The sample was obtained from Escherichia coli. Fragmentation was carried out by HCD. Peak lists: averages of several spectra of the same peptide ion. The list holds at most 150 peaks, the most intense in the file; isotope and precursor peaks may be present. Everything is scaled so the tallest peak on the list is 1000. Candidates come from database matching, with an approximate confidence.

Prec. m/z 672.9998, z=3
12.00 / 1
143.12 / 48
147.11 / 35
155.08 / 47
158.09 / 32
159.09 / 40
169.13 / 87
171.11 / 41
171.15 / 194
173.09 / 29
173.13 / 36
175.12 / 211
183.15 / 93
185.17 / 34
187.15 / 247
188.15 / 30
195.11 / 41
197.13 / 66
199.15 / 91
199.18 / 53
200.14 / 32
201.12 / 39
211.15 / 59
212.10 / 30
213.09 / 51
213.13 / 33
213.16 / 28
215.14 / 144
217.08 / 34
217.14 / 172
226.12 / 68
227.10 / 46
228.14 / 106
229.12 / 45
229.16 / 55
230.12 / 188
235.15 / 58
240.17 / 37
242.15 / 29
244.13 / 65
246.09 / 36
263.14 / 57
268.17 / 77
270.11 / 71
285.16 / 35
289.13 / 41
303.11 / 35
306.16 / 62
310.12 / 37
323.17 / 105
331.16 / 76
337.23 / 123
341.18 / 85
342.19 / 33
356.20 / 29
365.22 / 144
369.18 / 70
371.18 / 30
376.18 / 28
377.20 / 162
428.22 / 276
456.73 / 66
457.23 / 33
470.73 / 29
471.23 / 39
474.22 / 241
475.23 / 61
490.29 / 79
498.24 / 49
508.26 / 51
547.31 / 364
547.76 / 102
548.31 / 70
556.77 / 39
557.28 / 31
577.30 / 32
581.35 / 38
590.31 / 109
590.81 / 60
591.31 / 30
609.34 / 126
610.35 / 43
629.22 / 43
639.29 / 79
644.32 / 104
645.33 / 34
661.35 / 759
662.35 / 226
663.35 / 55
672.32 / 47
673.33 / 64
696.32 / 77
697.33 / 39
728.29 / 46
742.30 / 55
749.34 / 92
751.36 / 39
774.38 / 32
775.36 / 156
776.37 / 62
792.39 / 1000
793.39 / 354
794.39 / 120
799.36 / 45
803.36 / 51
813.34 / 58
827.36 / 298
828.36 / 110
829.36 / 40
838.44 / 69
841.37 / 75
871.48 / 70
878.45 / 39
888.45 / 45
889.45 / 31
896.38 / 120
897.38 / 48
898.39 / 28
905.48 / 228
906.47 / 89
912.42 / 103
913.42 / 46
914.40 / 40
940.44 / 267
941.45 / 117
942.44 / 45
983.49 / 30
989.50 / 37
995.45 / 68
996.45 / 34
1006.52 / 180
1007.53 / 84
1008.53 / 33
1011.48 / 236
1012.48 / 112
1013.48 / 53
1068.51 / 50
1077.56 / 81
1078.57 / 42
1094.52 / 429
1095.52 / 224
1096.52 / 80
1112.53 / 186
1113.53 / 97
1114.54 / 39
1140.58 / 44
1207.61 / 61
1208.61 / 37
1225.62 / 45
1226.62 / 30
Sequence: VVGDHMGMLATIMNGLAMR
Conf.: 99%
PTMs: none | Calculated mass: 2015.9777 Da | Matched intensity: 64%
Identified fragments:
- 792.39: y(7)
- 661.35: y(6)
- 1094.52: b(11)-18
- 547.31: y(5)
- 793.39: y(7) isotope
- 827.36: b(8)
- 940.44: b(9)
- 187.15: int(TI-28)
- 1011.48: b(10)
- 905.48: y(8)
- 662.35: y(6) isotope
- 1095.52: b(11)-18 isotope
- 175.12: y(1)
- 171.15: a(2)
- 1112.53: b(11)
- 1006.52: y(9)
- 377.20: y(3)
- 775.36: y(7)-17
- 215.14: int(TI)
- 794.39: y(7) 2nd isotope
- 941.45: b(9) isotope
- 1012.48: b(10) isotope
- 828.36: b(8) isotope
- 644.32: y(6)-17
- 547.76: b(11)-18^2+
- 1113.53: b(11) isotope
- 199.15: b(2)
- 906.47: y(8) isotope
- 1007.53: y(9) isotope
- 1077.56: y(10)
- 1096.52: b(11)-18 2nd isotope
- 490.29: y(4)
- 639.29: b(6)
- 696.32: b(7)
- 548.31: y(5) isotope
- 197.13: int(TI-18)
- 776.37: y(7)-17 isotope
- 306.16: y(2)
- 1207.61: b(12)-18
- 663.35: y(6) 2nd isotope
- 1013.48: b(10) 2nd isotope
- 508.26: b(5)
- 143.12: int(GL-28)
- 155.08: int(AT-18)
- 1225.62: b(12)
- 942.44: b(9) 2nd isotope
- 799.36: a(8)
- 888.45: y(8)-17
- 1078.57: y(10) isotope
- 289.13: y(2)-17
- 171.11: int(GL)
- 829.36: b(8) 2nd isotope
- 697.33: b(7) isotope
- 556.77: b(11)^2+
- 1114.54: b(11) 2nd isotope
- 1208.61: b(12)-18 isotope
- 310.12: int(GDH)
- 989.50: y(9)-17
- 246.09: int(MN)
- 285.16: int(NGL)
- 303.11: int(MNG)
- 645.33: y(6)-17 isotope
- 1008.53: y(9) 2nd isotope
- 158.09: y(1)-17
- 557.28: b(11)^2+ isotope
- 889.45: y(8)-17 isotope
- 983.49: a(10)
- 188.15: int(TI-28) isotope
- 1226.62: b(12) isotope
- 356.20: int(NGLA)
- 242.15: int(GLA)
- 470.73: b(9)^2+
- 173.09: int(AT)